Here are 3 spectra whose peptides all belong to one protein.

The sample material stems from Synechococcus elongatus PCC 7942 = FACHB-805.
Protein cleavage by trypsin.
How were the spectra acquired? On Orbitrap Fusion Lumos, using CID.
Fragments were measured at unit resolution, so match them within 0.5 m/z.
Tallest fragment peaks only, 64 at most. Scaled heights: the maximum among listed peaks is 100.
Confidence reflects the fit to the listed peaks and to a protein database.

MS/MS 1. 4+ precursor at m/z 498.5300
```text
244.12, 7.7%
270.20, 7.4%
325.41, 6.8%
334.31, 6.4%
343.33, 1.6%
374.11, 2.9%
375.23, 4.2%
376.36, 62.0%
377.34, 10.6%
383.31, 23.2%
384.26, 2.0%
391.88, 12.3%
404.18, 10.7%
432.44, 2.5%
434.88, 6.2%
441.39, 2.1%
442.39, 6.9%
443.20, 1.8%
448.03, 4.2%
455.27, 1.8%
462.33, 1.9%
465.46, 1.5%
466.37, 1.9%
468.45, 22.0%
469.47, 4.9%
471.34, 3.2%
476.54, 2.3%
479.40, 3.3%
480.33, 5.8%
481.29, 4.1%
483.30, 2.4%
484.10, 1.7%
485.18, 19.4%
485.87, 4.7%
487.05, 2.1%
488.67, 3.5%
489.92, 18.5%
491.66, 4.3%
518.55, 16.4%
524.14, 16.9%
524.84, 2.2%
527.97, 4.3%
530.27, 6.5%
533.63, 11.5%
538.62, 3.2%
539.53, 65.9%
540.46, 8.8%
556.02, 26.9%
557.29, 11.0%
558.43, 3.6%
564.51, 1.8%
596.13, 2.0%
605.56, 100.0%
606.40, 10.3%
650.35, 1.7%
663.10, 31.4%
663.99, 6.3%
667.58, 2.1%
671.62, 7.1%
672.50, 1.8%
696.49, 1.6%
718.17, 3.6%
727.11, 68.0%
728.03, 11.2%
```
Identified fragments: 605.56: b(9)++; 727.11: b(11)++; 539.53: y(2); 376.36: y(1); 663.10: b(10)++; 556.02: b(8)++; 391.88: y(4)++; 377.34: y(1) 13C; 540.46: y(2) 13C; 434.88: b(6)++
Suggested sequence: (tmt)-AGQRPEELVDQYK(tmt)
Confidence in the match: 99%

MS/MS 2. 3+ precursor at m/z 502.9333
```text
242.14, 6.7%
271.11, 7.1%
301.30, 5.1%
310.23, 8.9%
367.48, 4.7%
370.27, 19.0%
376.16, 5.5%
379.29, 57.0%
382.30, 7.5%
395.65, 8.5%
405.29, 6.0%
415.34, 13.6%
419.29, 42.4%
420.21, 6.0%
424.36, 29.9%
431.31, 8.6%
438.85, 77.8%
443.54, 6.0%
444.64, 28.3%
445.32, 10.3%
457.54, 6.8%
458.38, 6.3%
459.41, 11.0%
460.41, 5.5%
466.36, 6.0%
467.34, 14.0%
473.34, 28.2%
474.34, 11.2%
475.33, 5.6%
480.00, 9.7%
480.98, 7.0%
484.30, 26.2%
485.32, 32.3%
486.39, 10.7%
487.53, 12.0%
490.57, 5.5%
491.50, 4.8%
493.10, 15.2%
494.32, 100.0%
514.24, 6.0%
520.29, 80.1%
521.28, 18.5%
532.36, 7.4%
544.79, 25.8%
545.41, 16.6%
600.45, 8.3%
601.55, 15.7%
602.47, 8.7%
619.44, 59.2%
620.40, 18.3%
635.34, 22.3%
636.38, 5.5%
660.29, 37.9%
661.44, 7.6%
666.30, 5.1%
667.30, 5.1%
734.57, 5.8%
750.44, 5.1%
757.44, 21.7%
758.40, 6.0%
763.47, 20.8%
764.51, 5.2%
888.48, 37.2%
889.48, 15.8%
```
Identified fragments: 494.32: b(7)++; 520.29: y(4); 619.44: y(5); 379.29: b(5)++; 419.29: y(3); 660.29: b(4); 888.48: b(6); 485.32: b(7)-H2O++; 424.36: y(7)++; 444.64: b(6)++; 544.79: b(8)++; 757.44: b(5); 370.27: b(5)-H2O++; 521.28: y(4) 13C; 620.40: y(5) 13C; 545.41: b(3); 889.48: b(6) 13C; 415.34: y(7)-H2O++; 310.23: y(5)++; 661.44: b(4) 13C; 758.40: b(5) 13C; 420.21: y(3) 13C; 750.44: y(6)
Suggested sequence: (tmt)-VTDDPMVTPFR
Confidence in the match: 99%

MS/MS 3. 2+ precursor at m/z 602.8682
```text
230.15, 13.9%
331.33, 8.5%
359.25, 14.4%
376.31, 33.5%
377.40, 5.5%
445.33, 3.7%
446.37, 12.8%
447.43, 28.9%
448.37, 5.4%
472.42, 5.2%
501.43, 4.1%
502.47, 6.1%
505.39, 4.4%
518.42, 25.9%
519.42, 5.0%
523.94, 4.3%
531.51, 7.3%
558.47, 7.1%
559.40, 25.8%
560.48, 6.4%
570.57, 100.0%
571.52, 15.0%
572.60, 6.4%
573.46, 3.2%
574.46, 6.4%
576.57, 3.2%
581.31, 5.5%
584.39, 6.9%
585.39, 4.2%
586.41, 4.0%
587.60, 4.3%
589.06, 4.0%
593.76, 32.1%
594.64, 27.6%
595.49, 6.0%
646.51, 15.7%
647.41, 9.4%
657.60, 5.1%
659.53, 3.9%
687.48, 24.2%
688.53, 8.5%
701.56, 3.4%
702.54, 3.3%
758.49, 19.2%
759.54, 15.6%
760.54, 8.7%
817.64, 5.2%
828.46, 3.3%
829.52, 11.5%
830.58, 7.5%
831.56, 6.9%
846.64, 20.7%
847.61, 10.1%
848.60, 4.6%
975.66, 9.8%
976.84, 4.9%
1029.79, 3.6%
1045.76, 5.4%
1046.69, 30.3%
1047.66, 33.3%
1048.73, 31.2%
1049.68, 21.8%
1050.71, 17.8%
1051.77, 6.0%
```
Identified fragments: 376.31: y(1); 593.76: parent-H2O++; 447.43: y(2); 518.42: y(3); 559.40: b(3); 687.48: b(4); 846.64: y(6); 758.49: b(5); 646.51: y(4); 759.54: y(5); 359.25: b(1); 446.37: b(2); 829.52: b(6); 847.61: y(6) 13C; 760.54: y(5) 13C; 331.33: a(1); 688.53: b(4) 13C; 830.58: b(6) 13C; 531.51: a(3); 560.48: b(3) 13C; 377.40: y(1) 13C; 448.37: y(2) 13C; 519.42: y(3) 13C; 501.43: y(3)-NH3
Suggested sequence: (tmt)-ESLQAAK(tmt)
Confidence in the match: 99%

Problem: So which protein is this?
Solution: NAD(P)H-quinone oxidoreductase subunit I (ndhI, Q31NJ5).

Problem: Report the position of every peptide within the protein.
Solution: ESLQAAK (14-20), VTDDPMVTPFR (149-159), AGQRPEELVDQYK (181-193).

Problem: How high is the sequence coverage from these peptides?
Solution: 31 of 202 residues covered (15%).